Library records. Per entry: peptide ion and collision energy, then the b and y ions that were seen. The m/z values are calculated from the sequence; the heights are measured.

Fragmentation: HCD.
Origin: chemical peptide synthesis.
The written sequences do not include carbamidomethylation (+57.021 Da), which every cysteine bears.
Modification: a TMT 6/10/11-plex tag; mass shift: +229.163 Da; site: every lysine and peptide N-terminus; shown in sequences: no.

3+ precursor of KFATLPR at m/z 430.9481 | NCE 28
  175.119;29 y1
  272.172;9 y2
  294.218;34 b1^2
  367.752;17 b2^2
  385.256;4 y3
  403.270;25 b3^2
  453.794;71 b4^2
  486.303;12 y4
  510.336;100 b5^2
  557.341;9 y5
  558.863;8 b6^2
  704.409;11 y6
  906.581;1 b4
  1019.665;1 b5

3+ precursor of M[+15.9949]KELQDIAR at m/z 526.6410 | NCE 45
  175.119;100 y1
  246.156;12 y2
  359.240;82 y3
  367.735;2 b2^2
  377.206;1 b1
  432.257;5 b3^2
  474.267;8 y4
  488.799;2 b4^2
  601.359;13 y8^2
  602.326;7 y5
  610.341;3 b6^2
  715.410;11 y6
  844.452;7 y7

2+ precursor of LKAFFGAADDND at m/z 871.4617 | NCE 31
  248.088;11 y2
  343.254;35 b1
  363.115;4 y3
  549.179;5 y5
  561.857;40 b6^2
  597.376;64 b7^2
  632.895;42 b8^2
  677.237;4 y7
  690.408;92 b9^2
  700.512;15 b2
  747.922;100 b10^2
  771.549;12 b3
  804.943;28 b11^2
  918.618;18 b4
  1065.686;12 b5
  1122.708;9 b6
  1193.745;11 b7
  1264.782;3 b8
  1379.809;5 b9
  1399.669;7 y11
  1494.836;4 b10

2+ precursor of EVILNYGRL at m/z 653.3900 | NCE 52
  132.102;2 y1
  288.203;3 y2
  345.224;3 y3
  359.213;100 b1
  458.281;81 b2
  508.288;2 y4
  571.365;42 b3
  622.331;5 y5
  684.449;9 b4
  735.415;3 y6
  798.492;3 b5

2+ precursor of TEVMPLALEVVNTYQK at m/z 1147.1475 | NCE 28
  376.276;17 y1
  460.260;17 b2
  559.329;50 b3
  690.369;100 b4
  882.488;17 y5
  1603.926;17 y12

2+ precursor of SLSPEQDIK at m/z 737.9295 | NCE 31
  317.202;24 b1
  376.276;33 y1
  430.286;35 b2
  479.774;8 y6^2
  489.360;100 y2
  517.318;72 b3
  604.387;9 y3
  732.445;17 y4
  743.414;19 b5
  871.472;7 b6
  958.541;76 y6
  986.499;99 b7
  1045.573;35 y7
  1099.583;17 b8
  1158.657;17 y8